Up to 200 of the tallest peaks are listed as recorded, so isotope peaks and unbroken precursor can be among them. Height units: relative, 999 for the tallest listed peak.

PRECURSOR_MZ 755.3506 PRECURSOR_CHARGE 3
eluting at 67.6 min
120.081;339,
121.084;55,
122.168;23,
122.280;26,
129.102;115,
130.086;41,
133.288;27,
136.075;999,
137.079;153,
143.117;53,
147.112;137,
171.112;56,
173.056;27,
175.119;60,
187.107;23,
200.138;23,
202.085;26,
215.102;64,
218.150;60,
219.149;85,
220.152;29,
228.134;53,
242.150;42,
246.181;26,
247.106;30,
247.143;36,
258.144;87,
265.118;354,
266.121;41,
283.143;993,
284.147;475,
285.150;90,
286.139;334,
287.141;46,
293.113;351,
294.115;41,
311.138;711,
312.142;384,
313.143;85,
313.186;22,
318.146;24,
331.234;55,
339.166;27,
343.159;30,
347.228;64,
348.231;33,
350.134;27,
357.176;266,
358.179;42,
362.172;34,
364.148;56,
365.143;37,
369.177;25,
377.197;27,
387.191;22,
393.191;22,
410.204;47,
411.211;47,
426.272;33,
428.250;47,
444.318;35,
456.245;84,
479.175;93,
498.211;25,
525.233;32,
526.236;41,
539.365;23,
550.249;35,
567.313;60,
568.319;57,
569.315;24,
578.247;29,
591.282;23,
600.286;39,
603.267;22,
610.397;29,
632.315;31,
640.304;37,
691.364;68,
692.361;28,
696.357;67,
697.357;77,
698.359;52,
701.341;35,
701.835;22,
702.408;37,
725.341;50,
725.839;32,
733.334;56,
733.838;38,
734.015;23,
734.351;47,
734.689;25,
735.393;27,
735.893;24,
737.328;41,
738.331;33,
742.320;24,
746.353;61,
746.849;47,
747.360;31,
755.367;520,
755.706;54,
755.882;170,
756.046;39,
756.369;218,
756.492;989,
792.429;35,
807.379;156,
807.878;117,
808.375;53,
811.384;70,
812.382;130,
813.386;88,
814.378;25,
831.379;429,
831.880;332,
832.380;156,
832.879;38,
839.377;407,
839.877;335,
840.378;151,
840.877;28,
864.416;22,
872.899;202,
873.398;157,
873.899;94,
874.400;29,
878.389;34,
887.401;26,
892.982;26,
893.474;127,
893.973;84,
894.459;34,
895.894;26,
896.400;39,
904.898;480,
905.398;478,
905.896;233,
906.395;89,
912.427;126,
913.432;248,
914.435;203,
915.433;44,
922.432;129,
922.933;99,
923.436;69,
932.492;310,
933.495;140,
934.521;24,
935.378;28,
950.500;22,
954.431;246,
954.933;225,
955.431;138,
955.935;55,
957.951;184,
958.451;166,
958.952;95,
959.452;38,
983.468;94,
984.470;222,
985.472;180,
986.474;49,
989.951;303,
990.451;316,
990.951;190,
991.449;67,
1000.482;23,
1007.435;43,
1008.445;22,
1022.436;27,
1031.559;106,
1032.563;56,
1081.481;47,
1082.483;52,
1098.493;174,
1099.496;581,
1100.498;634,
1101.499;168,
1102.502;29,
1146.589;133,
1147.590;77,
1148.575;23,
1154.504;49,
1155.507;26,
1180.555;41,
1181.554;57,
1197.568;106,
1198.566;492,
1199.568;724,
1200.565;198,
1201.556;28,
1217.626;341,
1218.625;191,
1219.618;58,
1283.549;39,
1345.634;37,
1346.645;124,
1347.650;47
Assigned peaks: 175.119 y1 +R, 377.197 y3 +MA, 737.328 y7, 632.315 y12(2+), 725.341 y14(2+) +AD, 831.379 y16(2+) +PD, 904.898 y17(2+) +M[+15.9949], 954.431 y18(2+) +V, 989.951 y19(2+) +A, 173.056 b2 +DG, 286.139 b3 +I, 357.176 b4 +A, 456.245 b5 +V, 872.899 y17-64(2+), 895.894 y17-18(2+), 922.432 y18-64(2+), 957.951 y19-64(2+), 339.166 b4-18, 878.389 b18-17(2+), 258.144 a3, 428.250 a5, 734.015 parent-64(3+), 287.141 b3+i, 358.179 b4+i, 725.839 y14(2+)+i, 734.351 parent-64(3+)+i, 734.689 parent-64(3+)+2i, 738.331 y7+i, 831.880 y16(2+)+i, 832.380 y16(2+)+2i, 832.879 y16(2+)+3i, 873.398 y17-64(2+)+i, 873.899 y17-64(2+)+2i, 874.400 y17-64(2+)+3i, 896.400 y17-18(2+)+i, 905.398 y17(2+)+i, 905.896 y17(2+)+2i, 906.395 y17(2+)+3i, 922.933 y18-64(2+)+i, 923.436 y18-64(2+)+2i, 954.933 y18(2+)+i, 955.431 y18(2+)+2i, 955.935 y18(2+)+3i, 958.451 y19-64(2+)+i, 958.952 y19-64(2+)+2i, 959.452 y19-64(2+)+3i, 990.451 y19(2+)+i, 990.951 y19(2+)+2i, 991.449 y19(2+)+3i
Plausible peptides:
1) DGIAVM[+15.9949]PDADRGAELTGSDMAR [0.85]
Modifications: oxidation on M6; Precursor mass error: +4.0 ppm; Share of listed intensity explained: 26%
Likely co-fragmented peptide: YFVDATDEGYTVK/2 at m/z 754.35, with 147.112 y1, 246.181 y2, 311.138 b2, 347.228 y3, 410.204 b3, 525.233 b4, 567.313 y5, 696.357 y6, 811.384 y7, 912.427 y8, 983.468 y9, 1098.493 y10, 1197.568 y11

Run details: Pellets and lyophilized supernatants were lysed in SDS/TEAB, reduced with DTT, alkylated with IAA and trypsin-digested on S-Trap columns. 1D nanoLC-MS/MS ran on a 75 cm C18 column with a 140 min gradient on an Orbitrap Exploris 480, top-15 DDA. Cleaved with trypsin. Fragmentation was carried out by HCD, with Orbitrap Exploris 480 as the instrument.